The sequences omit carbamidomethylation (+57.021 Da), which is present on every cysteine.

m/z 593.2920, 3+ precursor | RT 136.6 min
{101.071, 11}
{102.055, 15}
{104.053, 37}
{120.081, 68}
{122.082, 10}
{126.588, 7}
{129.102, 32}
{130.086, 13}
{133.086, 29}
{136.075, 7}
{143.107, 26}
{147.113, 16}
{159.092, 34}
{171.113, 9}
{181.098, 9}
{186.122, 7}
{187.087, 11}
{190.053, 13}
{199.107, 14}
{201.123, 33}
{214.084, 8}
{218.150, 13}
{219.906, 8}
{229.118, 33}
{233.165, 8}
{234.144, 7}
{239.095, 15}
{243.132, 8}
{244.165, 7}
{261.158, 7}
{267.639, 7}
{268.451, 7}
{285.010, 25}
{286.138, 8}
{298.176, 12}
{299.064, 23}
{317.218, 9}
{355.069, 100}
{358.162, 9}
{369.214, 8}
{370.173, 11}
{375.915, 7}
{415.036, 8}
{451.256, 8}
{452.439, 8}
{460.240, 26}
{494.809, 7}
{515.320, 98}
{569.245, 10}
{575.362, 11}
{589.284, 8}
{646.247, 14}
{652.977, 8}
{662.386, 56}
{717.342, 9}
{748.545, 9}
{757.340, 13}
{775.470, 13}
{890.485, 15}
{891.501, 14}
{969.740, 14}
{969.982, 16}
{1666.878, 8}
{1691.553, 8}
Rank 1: IDEPTSNMDIFPTVAK - 99%
Elemental formula: C78H124N18O27S
Theoretical neutral mass: 1776.8604 Da
Explained intensity: 45%
Bonds covered: 9 of 15
Protein: Steryl-sulfatase (STS, P08842)
Location: 394-409
Fragment annotation: 102.055 -> immonium E | 104.053 -> immonium M | 120.081 -> immonium F | 129.102 -> y1-18 | 130.086 -> y1-17 | 147.113 -> y1 | 201.123 -> a2 | 218.150 -> y2 | 229.118 -> b2 | 286.138 -> internal PTS | 298.176 -> internal PTV | 317.218 -> y3 | 358.162 -> b3 | 369.214 -> internal PTVA | 515.320 -> y5 | 646.247 -> internal PTSNMD | 662.386 -> y6 | 757.340 -> b7 | 775.470 -> y7

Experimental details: The material is from Homo sapiens. Sample details: method: Q Exactive, LC-MS/MS. Proteins were subjected to digestion with trypsin. Fragmentation | HCD.